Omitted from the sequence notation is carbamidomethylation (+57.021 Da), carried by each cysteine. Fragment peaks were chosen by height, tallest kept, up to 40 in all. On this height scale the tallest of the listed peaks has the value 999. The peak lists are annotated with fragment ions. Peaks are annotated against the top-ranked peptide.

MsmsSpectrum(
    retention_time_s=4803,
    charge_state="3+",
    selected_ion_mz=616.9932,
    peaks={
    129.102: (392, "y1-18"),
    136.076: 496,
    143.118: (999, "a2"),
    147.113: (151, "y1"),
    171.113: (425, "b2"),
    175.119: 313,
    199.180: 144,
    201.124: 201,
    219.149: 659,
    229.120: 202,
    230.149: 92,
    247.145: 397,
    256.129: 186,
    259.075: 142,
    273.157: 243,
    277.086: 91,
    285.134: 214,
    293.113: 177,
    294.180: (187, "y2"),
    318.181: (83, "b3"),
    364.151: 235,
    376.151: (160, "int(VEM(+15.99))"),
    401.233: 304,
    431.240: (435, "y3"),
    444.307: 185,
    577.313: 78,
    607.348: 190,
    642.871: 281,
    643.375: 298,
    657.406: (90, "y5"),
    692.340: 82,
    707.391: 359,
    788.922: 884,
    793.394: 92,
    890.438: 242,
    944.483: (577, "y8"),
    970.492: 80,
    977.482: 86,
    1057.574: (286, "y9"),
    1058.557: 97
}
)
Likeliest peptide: AVFVVEM(+15.99)LGDDIIHFK
P(correct): 99%
Competing matches: none
Elemental formula: C86H133N19O24S; Theoretical neutral mass: 1847.9492 Da; Precursor mass error: +4.7 ppm; Bond coverage: 8 of 15; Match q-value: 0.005; Protein: Maltase (DPMN_083432, A0A9D3Y8W0); Organism: Dreissena polymorpha; Observed mass: 1847.958 Da

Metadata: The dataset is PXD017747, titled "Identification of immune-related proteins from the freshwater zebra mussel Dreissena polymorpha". Sample source (organism): Dreissena polymorpha. Digestion enzyme: trypsin. The mass spectrometer was Q Exactive HF.